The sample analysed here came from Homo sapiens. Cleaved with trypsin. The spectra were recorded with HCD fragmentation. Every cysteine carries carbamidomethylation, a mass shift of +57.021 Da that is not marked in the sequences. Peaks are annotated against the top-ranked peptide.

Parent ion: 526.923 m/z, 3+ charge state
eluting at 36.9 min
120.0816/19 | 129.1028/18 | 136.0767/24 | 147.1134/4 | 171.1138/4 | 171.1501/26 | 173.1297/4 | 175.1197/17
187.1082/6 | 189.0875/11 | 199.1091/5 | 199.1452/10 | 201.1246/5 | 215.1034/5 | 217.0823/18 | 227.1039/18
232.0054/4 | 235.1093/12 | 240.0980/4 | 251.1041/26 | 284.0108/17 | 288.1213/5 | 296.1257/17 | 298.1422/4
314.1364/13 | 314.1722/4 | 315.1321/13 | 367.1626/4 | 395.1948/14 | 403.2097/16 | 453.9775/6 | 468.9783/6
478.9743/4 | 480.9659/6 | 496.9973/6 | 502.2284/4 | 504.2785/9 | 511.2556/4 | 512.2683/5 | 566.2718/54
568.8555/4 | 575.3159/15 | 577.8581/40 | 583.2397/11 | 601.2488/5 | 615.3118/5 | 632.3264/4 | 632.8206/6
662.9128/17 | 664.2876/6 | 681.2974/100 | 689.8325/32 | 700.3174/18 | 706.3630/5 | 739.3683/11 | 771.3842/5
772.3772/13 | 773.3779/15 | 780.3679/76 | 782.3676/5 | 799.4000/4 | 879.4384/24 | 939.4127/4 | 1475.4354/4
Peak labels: Y immonium = 136.0767, VV-CO internal = 171.1501, y1 = 175.1197, SV internal = 187.1082, a2 = 189.0875, PE-CO internal = 199.1091, VV internal = 199.1452, VD internal = 215.1034, b2 = 217.0823, PE internal = 227.1039, b3 = 288.1213, PES-H2O internal = 296.1257, EAP internal = 298.1422, PES internal = 314.1364, VVD internal = 314.1722, b4-H2O = 367.1626, y3 = 403.2097, y4 = 566.2718, b6-H2O = 583.2397, b6 = 601.2488, y5 = 681.2974, b7 = 700.3174, y6 = 780.3679, y7 = 879.4384
Top candidate: SEAPESVVVDYNNR - confident, 99%
Residues whose order the peaks leave open: S1-E2, P4-S6